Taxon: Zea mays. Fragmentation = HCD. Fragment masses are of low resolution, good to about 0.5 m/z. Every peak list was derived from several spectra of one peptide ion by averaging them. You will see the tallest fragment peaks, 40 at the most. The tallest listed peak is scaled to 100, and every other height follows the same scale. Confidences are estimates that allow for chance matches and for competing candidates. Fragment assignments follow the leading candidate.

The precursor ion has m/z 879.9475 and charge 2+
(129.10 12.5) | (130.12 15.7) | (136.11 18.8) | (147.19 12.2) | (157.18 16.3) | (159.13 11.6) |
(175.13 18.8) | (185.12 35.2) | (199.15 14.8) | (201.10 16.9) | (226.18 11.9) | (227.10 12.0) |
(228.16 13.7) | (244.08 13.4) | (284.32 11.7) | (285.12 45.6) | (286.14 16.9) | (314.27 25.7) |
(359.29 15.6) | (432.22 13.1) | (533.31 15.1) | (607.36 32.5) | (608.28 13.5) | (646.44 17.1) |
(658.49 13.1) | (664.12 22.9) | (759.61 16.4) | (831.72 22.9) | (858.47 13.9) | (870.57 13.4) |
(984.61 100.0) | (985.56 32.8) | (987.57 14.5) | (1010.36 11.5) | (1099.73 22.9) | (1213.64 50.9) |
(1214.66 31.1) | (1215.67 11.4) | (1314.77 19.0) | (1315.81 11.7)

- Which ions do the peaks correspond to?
  y8 984.61; b2 185.12; y8 iso1 985.56; b3 314.27; y9 1099.73; y11 1314.77; y1 175.13; y5 646.44; y6 759.61; a2 or y1-H2O 157.18; y4 533.31; y7-NH3 870.57; y11 iso1 1315.81

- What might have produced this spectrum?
  LAEMSQDPQLLNMIR
Confidence in the match: 0.99
Lower-ranked matches: none close

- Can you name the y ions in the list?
  y1, y4, y5, y6, y8, y9 and y11.

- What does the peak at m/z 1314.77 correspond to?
  The peak at m/z 1314.77 is assigned to y11, which represents the last 11 residues (SQDPQLLNMIR), charge 1+.

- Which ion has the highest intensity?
  At m/z 984.61 the ion is y8, which denotes the last 8 residues (PQLLNMIR), charge 1+.

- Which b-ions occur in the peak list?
  b2 and b3.